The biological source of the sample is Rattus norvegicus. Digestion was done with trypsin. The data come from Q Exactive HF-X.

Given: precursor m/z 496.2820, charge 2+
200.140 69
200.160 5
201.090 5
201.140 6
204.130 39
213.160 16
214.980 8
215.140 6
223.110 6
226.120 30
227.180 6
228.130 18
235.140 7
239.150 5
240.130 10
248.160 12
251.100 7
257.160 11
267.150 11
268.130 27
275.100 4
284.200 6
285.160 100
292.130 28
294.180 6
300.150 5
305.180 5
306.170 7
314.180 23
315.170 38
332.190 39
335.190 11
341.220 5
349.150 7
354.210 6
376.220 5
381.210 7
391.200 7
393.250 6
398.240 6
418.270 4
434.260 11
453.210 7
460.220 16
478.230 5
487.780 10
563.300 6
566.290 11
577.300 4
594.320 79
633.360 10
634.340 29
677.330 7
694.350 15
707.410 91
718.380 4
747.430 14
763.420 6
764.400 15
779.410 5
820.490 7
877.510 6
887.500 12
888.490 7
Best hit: NGLLVYQGK
ID confidence: firm, 99%
Mods: none | Elemental formula: C45H74N12O13 | Observed mass: 990.549 Da | Termini: one end was not made by the enzyme | Stretches of unproven order: V5-Y6, Q7-K9
Fragment assignments: y3+ +QGK 332.190 | y5+ +VY 594.320 | y6+ +L 707.410 | y6++ 354.210 | y7+ +L 820.490 | y8+ +G 877.510 | b3+ +NGL 285.160 | b4+ +L 398.240 | y3-H2O+ 314.180 | y3-NH3+ 315.170 | y4-NH3+ 478.230 | y5-NH3+ 577.300 | b3-H2O+ 267.150 | b3-NH3+ 268.130 | b4-NH3+ 381.210 | a3+ 257.160 | int(LV) 213.160 | int(YQ) 292.130 | int(YQG) 349.150 | int(LVY) 376.220 | int(VYQ) 391.200